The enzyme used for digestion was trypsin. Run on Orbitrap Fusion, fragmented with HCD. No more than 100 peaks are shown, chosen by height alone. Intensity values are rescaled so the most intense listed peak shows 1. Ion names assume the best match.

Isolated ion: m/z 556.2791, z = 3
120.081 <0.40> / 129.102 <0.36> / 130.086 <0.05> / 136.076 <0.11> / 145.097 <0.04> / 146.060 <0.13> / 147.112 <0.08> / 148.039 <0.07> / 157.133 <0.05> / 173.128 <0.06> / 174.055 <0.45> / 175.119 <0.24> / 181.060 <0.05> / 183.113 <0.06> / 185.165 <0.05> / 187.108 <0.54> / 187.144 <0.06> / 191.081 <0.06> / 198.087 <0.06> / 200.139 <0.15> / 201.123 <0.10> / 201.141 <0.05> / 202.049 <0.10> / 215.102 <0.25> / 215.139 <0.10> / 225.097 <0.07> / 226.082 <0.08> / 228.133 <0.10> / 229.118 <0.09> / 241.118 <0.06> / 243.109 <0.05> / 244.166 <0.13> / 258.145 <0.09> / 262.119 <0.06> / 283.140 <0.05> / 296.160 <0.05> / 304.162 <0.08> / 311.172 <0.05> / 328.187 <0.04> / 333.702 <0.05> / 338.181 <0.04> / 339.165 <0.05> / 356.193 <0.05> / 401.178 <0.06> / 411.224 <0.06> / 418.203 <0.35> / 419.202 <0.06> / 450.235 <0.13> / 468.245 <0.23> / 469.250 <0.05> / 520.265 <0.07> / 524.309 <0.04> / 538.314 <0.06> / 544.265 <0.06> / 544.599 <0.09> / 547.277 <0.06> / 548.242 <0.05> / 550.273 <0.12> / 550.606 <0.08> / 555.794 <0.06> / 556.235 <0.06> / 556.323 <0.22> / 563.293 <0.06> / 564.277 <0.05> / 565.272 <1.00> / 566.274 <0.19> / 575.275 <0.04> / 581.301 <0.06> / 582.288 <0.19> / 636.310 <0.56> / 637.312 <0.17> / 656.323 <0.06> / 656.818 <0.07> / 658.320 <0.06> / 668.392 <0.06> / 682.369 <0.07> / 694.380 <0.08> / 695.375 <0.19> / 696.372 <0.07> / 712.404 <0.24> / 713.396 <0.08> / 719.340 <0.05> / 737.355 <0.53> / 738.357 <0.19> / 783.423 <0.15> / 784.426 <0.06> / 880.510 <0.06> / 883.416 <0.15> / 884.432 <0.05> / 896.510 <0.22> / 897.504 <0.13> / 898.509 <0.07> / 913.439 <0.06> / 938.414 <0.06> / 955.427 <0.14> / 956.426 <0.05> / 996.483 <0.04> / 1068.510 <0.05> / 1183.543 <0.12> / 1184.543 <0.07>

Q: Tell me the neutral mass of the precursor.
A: (m/z − 1.00728) × 3 = 1665.815 Da.

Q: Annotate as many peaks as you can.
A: y1 +R 175.119, y2 +E 304.162, y3 +N 418.203, y4 +F 565.272, y4++ 283.140, y5 +A 636.310, y6 +T 737.355, y7 +W(+31.99) 955.427, y8 +L 1068.510, y9 +D 1183.543, y10++ +K 656.323, b2 +QN 243.109, b3 +L 356.193, b6 +KDL 712.404, y3-NH3 401.178, y4-NH3 548.242, y6-H2O 719.340, b2-H2O 225.097, b2-NH3 226.082, b3-H2O 338.181, b3-NH3 339.165, b5-H2O 581.301, b5-NH3 582.288, b6-NH3 695.375, b7-NH3 913.439, prec-H2O+++ 550.273, internal NL-CO 200.139, internal DL-CO 201.123, internal NL 228.133, internal DL 229.118, internal FN 262.119, F immonium 120.081, internal NL-CO isotope 201.141, prec-H2O+++ isotope 550.606, y4 isotope 566.274, y5 isotope 637.312, b6-NH3 isotope 696.372, y6 isotope 738.357, y7 isotope 956.426, y9 isotope 1184.543

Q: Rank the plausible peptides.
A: QNLKDLW(+31.99)TAFNER 90%